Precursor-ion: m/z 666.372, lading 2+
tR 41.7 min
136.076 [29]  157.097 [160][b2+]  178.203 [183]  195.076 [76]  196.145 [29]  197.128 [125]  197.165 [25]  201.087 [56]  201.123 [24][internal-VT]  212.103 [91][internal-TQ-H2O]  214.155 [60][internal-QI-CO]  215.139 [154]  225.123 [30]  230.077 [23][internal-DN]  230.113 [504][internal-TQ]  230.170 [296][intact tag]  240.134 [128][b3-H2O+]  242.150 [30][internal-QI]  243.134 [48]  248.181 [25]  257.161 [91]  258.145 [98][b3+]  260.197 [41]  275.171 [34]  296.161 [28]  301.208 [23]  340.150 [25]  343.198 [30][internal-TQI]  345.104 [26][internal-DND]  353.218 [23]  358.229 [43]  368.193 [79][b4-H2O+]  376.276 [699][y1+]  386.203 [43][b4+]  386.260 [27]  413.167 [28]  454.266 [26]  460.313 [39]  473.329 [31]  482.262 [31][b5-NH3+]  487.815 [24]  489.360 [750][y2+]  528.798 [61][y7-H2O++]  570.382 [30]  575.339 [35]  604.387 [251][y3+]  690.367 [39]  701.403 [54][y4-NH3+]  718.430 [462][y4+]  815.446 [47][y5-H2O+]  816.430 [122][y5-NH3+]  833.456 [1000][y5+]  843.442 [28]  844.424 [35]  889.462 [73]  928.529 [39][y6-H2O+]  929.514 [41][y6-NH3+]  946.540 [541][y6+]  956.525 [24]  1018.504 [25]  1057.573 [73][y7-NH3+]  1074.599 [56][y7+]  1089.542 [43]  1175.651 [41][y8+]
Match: GVTQIDNDLK[TMT6plex]
Confidence: near certain, 99%
Modifications: a TMT 6/10/11-plex tag on K10
Formula: C54[13C]4H99N14[15N]O20
Monoisotopic mass: 1330.7295 Da
Cleavages seen: 8 of 9
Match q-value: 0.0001
From protein: V-type proton ATPase subunit C 1 (Atp6v1c1, Q9Z1G3)
Protein's organism: Mus musculus
Measured neutral mass: 1330.729 Da

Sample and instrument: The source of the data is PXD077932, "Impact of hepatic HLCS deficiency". Derived from Mus musculus. Recorded for this sample: run type: fraction series; material: liver; genotype: Hlcs floxed; time: 24 h fasted; tmt mix: eGFP-injected control and iCre-injected Hlcs liver knockout; fraction: 7. The peptides result from digestion with trypsin. The spectra come from Orbitrap Fusion Lumos, and fragmentation was by HCD.